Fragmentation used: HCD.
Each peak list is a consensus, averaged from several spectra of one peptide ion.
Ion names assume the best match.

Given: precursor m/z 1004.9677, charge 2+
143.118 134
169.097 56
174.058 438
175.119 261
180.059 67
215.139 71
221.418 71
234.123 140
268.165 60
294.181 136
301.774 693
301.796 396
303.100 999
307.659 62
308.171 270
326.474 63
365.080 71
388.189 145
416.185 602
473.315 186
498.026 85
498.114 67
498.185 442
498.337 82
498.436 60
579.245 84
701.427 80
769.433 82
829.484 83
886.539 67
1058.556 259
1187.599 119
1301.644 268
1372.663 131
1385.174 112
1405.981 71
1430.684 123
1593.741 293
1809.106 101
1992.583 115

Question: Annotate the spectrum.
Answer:
| m/z | ion |
|---|---|
| 175.119 | y(1) +R |
| 473.315 | y(4) +AVK |
| 701.427 | y(6) +VE |
| 829.484 | y(7) +Q |
| 1058.556 | y(9) +ND |
| 1187.599 | y(10) +E |
| 1301.644 | y(11) +N |
| 1430.684 | y(12) +E |
| 1593.741 | y(13) +Y |
| 174.058 | b(1) +[+42.0106]-M |
| 303.100 | b(2) +E |
| 416.185 | b(3) +I |
| 579.245 | b(4) +Y |
| 388.189 | a(3) |

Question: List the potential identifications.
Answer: [+42.0106]-MEIYENENDQVEAVKR
Reliability: very high, 99%

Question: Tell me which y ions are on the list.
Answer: y1, y4, y6, y7, y9, y10, y11, y12 and y13.